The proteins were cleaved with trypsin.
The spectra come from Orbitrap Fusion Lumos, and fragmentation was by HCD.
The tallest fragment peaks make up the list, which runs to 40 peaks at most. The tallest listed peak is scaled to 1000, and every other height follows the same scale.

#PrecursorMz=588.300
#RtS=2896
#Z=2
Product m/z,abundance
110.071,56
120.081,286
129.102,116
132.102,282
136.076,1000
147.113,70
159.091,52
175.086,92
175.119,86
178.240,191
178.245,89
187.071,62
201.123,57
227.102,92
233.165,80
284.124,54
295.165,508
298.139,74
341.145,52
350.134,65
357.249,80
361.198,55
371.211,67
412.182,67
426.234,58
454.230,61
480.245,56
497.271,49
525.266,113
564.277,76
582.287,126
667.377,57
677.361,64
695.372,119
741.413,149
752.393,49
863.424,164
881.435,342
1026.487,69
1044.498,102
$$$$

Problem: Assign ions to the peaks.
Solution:
132.102  y1
136.076  Y immonium
187.071  int. GE
227.102  int. PE
284.124  int. GPE
295.165  y2
298.139  int. PEA
341.145  int. GGPE
350.134  int. GEY
426.234  a5
454.230  b5
497.271  a6
525.266  b6
564.277  b7-H2O
582.287  b7
667.377  a8
677.361  b8-H2O
695.372  b8
752.393  b9
863.424  b10-H2O
881.435  b10
1026.487  b11-H2O
1044.498  b11

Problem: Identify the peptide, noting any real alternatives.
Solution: LGGPEAGLGEYL (prob. 99%)

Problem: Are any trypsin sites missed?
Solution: Zero.